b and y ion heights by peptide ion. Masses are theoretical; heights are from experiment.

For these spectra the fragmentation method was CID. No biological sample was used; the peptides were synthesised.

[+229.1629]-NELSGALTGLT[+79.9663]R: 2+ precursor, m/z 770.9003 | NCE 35
344.213[70] <b1>
356.133[10] <y2>
370.689[10] <y6++>
469.217[40] <y3>
473.256[240] <b2>
526.238[130] <y4>
534.776[20] <y10++>
586.340[250] <b3>
599.297[70] <y11++>
627.286[140] <y5>
673.372[270] <b4>
730.393[999] <b5>
740.370[180] <y6>
801.430[110] <b6>
811.407[410] <y7>
868.429[90] <y8>
914.514[180] <b7>
955.461[120] <y9>
1015.562[180] <b8>
1068.545[120] <y10>
1072.584[50] <b9>
1185.668[180] <b10>
1197.588[100] <y11>
1366.682[70] <b11>

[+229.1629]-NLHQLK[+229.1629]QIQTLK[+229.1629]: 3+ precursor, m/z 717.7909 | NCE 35
344.213[190] <b1>
361.711[30] <b4++>
376.276[330] <y1>
457.297[170] <b2>
489.360[190] <y2>
590.407[270] <y3>
594.356[200] <b3>
596.882[340] <b6++>
658.937[350] <y7++>
660.911[999] <b7++>
722.415[90] <b4>
779.508[330] <y9++>
781.483[370] <b9++>
831.550[310] <y5>
835.499[140] <b5>
848.038[430] <y10++>
888.548[160] <b11++>
904.580[250] <y11++>
959.609[170] <y6>
1192.757[10] <b6>
1316.867[20] <y7>
1320.815[20] <b7>
1429.951[10] <y8>
1433.899[20] <b8>

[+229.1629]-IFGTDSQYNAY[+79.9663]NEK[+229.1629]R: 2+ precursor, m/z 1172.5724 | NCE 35
343.254[40] <b1>
490.323[80] <b2>
532.377[150] <y2>
547.344[40] <b3>
602.290[20] <y7++>
648.392[60] <b4>
661.419[40] <y3>
683.821[90] <y8++>
747.851[20] <y9++>
763.419[809] <b5>
775.462[60] <y4>
791.367[70] <y10++>
848.880[20] <y11++>
850.451[50] <b6>
899.404[30] <y12++>
978.509[170] <b7>
1001.449[150] <y14++>
1018.492[70] <y5>
1085.517[180] <b14++>
1089.529[100] <y6>
1141.573[999] <b8>
1203.572[80] <y7>
1255.616[60] <b9>
1326.653[90] <b10>
1366.635[140] <y8>
1494.694[20] <y9>
1569.682[40] <b11>
1581.726[619] <y10>
1683.725[30] <b12>
1696.753[30] <y11>
1797.801[30] <y12>
1812.768[70] <b13>
1854.822[40] <y13>

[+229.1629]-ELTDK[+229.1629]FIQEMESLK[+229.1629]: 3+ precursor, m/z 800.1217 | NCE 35
359.213[110] <b1>
376.276[230] <y1>
472.297[70] <b2>
489.360[180] <y2>
523.318[120] <b5++>
573.345[50] <b3>
576.392[300] <y3>
596.853[480] <b6++>
603.834[10] <y8++>
653.395[340] <b7++>
688.371[589] <b4>
705.434[250] <y4>
717.424[529] <b8++>
781.945[649] <b9++>
836.475[290] <y5>
847.465[370] <b10++>
855.997[999] <y10++>
911.987[480] <b11++>
913.510[110] <y11++>
955.503[250] <b12++>
964.034[180] <y12++>
965.518[260] <y6>
1012.045[60] <b13++>
1020.576[260] <y13++>
1045.629[20] <b5>
1093.576[210] <y7>
1192.698[20] <b6>
1206.660[70] <y8>
1305.782[40] <b7>
1353.729[50] <y9>

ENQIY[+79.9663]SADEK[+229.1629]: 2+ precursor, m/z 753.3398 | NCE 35
244.093[20] <b2>
372.151[70] <b3>
376.276[360] <y1>
485.235[110] <b4>
505.318[270] <y2>
511.226[20] <y6++>
567.768[200] <y7++>
620.345[470] <y3>
631.797[270] <y8++>
688.818[50] <y9++>
691.382[270] <y4>
728.265[200] <b5>
778.414[999] <y5>
815.297[30] <b6>
886.334[50] <b7>
1001.361[50] <b8>
1021.444[829] <y6>
1130.404[60] <b9>
1134.528[210] <y7>